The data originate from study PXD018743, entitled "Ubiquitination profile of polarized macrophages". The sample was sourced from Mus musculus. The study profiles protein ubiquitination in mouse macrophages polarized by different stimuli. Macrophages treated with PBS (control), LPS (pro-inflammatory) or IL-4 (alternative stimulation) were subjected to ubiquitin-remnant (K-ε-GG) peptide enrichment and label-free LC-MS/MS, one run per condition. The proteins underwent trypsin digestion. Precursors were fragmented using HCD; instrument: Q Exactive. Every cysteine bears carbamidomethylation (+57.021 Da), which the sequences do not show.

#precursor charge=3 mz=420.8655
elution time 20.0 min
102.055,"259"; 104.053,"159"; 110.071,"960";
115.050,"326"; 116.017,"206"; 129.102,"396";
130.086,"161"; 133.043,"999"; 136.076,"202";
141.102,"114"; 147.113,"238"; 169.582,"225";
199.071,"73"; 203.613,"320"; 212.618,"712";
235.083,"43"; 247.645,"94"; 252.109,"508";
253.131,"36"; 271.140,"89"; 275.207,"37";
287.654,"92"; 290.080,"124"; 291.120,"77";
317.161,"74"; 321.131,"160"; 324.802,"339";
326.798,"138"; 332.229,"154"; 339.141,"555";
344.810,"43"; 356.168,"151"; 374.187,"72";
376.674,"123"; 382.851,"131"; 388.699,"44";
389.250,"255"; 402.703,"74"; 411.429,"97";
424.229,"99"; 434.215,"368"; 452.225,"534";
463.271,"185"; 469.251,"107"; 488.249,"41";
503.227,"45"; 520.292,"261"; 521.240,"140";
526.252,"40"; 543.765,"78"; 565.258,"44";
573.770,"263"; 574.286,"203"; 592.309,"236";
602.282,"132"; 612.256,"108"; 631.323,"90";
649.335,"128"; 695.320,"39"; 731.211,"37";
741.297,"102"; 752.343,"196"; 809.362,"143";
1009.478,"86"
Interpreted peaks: 102.055 = imm(E), 104.053 = imm(M), 110.071 = imm(H), 129.102 = y1-H2O+, 130.086 = y1-NH3+, 133.043 = imm(C(cam)), 147.113 = y1+, 235.083 = b2-NH3+, 252.109 = b2+, 321.131 = b3-H2O+, 339.141 = b3+, 389.250 = y2+, 424.229 = a4+, 434.215 = b4-H2O+, 452.225 = b4+, 503.227 = internal EMK[+114.0429], 520.292 = y3+, 612.256 = b5+, 631.323 = y4-H2O+, 649.335 = y4+, 741.297 = b6+, 809.362 = y5+, 1009.478 = y7+
ID: HNSICEMK[+114.0429]K, firm, 99%
Elemental formula: C50H85N17O17S2 | Precursor error: -0.3 ppm | Share of listed intensity explained: 53% | Cleavages seen: 7 of 8 | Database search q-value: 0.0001